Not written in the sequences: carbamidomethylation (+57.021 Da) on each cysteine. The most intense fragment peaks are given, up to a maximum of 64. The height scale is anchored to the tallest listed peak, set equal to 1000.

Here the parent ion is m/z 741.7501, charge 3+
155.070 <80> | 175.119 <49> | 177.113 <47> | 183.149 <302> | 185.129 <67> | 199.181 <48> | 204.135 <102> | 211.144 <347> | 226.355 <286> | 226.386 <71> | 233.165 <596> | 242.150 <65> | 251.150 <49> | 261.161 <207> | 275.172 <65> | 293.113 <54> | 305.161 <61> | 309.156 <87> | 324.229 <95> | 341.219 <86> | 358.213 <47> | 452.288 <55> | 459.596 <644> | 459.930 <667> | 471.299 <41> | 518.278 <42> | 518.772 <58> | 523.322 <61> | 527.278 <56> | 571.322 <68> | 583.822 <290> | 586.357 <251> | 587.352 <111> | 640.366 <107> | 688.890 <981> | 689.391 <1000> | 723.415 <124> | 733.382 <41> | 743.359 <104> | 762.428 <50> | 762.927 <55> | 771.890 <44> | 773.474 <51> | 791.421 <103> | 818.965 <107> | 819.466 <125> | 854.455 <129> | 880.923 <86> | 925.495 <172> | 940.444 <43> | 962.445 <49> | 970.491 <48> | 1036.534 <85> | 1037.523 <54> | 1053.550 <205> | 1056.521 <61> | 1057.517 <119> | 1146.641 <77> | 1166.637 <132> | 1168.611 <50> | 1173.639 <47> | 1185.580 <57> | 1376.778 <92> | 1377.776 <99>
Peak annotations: {"204.135": "y(2)", "242.150": "internal LAG", "275.172": "y(3)", "324.229": "internal PLI", "358.213": "internal LFP", "452.288": "internal PLIQ", "471.299": "y(5)-H2O", "518.278": "y(10)-H2O++", "518.772": "y(10)-NH3++", "523.322": "internal PLIQA", "527.278": "y(10)++", "583.822": "y(11)++", "586.357": "y(6)", "640.366": "y(12)++", "688.890": "y(13)++", "689.391": "y(13)++ isotope", "723.415": "y(7)", "762.428": "y(14)++", "762.927": "y(14)++ isotope", "818.965": "y(15)++", "819.466": "y(15)++ isotope", "854.455": "y(8)", "925.495": "y(9)", "1036.534": "y(10)-NH3", "1053.550": "y(10)", "1166.637": "y(11)", "1376.778": "y(13)", "1377.776": "y(13) isotope"}
Proposed peptides:
1. MLGERLFPLIQAMHPTLAGK (fairly high)
PTMs: none | Calculated monoisotopic mass: 2222.2068 Da | Share of listed intensity explained: 49% | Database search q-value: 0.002 | Measured neutral mass: 2222.228 Da | Cleavage: one end was not made by the enzyme

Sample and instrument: Species sampled: Homo sapiens. Conditions of this sample: strain: MCF7; material: cells; extract: pan-14-3-3 immunoprecipitation. For digestion, trypsin was used. MS instrument: Orbitrap Exploris 480 | fragmentation: HCD.